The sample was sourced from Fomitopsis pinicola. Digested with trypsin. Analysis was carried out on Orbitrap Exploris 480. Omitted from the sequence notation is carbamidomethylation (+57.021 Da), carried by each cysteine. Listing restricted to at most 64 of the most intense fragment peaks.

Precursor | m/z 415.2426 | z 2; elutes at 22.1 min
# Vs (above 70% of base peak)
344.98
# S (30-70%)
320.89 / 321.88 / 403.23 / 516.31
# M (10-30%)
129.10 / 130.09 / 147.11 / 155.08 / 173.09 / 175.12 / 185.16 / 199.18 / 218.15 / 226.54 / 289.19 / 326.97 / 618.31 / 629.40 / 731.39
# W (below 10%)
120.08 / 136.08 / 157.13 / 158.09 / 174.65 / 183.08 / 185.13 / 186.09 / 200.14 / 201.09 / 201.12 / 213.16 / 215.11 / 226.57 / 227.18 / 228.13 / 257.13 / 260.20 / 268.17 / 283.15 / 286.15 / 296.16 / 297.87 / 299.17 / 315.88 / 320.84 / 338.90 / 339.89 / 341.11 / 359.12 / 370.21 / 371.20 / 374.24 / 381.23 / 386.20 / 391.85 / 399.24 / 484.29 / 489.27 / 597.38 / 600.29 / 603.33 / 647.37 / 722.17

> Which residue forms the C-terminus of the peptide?
Residue: lysine (K).

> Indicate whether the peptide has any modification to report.
No, none to report.

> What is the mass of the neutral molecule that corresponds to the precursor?
Mass (neutral) 828.471 Da, computed as (m/z − 1.00728) × 2.

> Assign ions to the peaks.
147.11 (y1 +K), 218.15 (y2 +A), 289.19 (y3 +A), 403.23 (y4 +N), 516.31 (y5 +I), 629.40 (y6 +L), 201.09 (b2 +EA), 129.10 (y1-H2O), 130.09 (y1-NH3), 200.14 (y2-H2O), 201.12 (y2-NH3), 386.20 (y4-NH3), 183.08 (b2-H2O), 296.16 (b3-H2O), 173.09 (a2), 257.13 (int. NAA), 299.17 (int. INA), 370.21 (int. INAA)

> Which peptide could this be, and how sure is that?
EALINAAK, 99%